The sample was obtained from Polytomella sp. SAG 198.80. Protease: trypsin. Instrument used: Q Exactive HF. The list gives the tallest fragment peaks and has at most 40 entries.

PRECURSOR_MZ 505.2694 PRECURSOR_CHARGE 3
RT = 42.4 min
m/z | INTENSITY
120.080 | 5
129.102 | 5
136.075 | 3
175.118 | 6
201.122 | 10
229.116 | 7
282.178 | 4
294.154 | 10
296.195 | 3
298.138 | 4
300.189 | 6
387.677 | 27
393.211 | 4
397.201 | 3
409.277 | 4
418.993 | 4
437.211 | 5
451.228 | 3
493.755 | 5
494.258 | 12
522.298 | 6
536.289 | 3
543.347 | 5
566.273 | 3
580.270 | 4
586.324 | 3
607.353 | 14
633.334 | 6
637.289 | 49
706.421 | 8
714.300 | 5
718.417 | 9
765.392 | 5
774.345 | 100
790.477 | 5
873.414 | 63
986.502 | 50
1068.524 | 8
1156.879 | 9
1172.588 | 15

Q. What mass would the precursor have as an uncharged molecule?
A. Subtract 1.00728 from the m/z and multiply the result by 3: 1512.786 Da.

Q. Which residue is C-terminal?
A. Arginine, written R.

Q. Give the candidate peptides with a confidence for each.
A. LDISVLVHGEFER
Probability correct: 0.99

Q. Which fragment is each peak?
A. 120.080 -> Imm-F; 175.118 -> y1; 201.122 -> a2; 229.116 -> b2; 282.178 -> int. ISV-H2O; 294.154 -> int. VHG; 300.189 -> int. ISV; 387.677 -> y6²⁺; 437.211 -> y7²⁺; 451.228 -> y3; 493.755 -> y8²⁺; 580.270 -> y4; 637.289 -> y5; 774.345 -> y6; 873.414 -> y7; 986.502 -> y8; 1172.588 -> y10

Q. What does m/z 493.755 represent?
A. m/z 493.755 corresponds to y8²⁺, i.e. the last 8 residues (LVHGEFER), charge 2+.

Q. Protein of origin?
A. 5-methyltetrahydropteroyltriglutamate--homocysteine S-methyltransferase (PPAR00522_LOCUS6265, A0A7S0UVU7, Polytomella parva), residues 509 to 521; number of other genes with the same peptide: 1.

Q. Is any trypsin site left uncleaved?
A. No, none.

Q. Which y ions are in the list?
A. y1, y3, y4, y5, y6, y7, y8 and y10.